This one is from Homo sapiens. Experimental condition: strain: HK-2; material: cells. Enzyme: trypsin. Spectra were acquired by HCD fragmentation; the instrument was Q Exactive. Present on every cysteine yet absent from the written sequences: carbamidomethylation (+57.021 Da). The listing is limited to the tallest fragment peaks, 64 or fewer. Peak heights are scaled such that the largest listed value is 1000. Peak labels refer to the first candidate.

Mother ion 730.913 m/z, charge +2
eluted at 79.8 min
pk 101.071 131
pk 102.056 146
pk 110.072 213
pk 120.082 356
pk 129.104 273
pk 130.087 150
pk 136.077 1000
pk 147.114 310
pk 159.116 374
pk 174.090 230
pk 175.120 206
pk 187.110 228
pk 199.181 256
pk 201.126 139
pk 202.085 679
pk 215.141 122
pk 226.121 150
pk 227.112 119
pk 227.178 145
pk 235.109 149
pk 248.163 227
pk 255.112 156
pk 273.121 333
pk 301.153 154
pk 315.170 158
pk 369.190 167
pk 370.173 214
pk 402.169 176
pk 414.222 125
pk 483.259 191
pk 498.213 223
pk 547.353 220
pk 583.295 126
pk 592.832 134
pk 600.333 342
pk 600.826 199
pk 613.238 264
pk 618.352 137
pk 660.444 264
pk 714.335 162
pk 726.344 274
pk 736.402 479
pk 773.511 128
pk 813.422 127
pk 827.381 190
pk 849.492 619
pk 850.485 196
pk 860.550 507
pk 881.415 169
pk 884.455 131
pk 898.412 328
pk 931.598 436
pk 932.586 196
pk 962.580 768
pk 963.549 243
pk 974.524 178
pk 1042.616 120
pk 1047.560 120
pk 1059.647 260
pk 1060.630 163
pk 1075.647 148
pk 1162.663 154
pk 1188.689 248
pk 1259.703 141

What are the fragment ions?
y1 +K 147.11; y2 +T 248.16; y5 +SLV 547.35; y6 +L 660.44; y7 +I 773.51; y8 +S 860.55; y9 +A 931.60; y10 +Q 1059.65; y11 +E 1188.69; y12 +A 1259.70; b2 +NS 202.09; b3 +A 273.12; b4 +E 402.17; y1-H2O 129.10; y1-NH3 130.09; y10-NH3 1042.62; b3-H2O 255.11; a2 174.09; imm. Q 101.07; imm. E 102.06

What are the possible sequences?
NSAEQASILSLVTK
P(correct): 99%
Lower-ranked matches: none found